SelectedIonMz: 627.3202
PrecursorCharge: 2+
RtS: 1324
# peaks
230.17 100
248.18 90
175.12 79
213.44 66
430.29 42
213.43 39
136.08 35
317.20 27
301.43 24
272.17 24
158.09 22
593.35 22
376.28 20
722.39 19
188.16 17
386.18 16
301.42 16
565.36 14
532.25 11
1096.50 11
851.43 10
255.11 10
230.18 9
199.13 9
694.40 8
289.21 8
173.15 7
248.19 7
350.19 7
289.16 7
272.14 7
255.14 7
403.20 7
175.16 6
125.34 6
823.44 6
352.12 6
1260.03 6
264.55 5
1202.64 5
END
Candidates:
  (+229.16)-SLYEENNR: near certain, 99%
Modifications: a TMT 6/10/11-plex tag on the N-terminus
Molecular formula: C50[13C]4H85N14[15N]O19
Mass error: +0.6 ppm
Matched intensity: 52%
Backbone bonds with an ion: 7 of 7
Precursor neutral mass: 1252.626 Da
Marked peaks:
136.08 immonium Y
158.09 y1-17
175.12 y1
230.17 cleaved tag
272.14 y2-17
289.16 y2
289.21 a1
317.20 b1
386.18 y3-17
403.20 y3
430.29 b2
532.25 y4
565.36 a3
593.35 b3
694.40 a4
722.39 b4
823.44 a5
851.43 b5

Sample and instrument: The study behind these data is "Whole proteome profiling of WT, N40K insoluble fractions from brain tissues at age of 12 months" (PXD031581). Species of origin: Mus musculus. Insoluble proteome of hippocampus from 12-month-old wild-type and N40K transgenic mice (splicing-related Alzheimer's disease model) was profiled to find protein changes in insoluble fractions. Samples were TMT-multiplexed and fractionated by basic pH reverse-phase chromatography before LC-MS/MS. Proteins were digested with trypsin. Data were collected with HCD fragmentation on Q Exactive HF.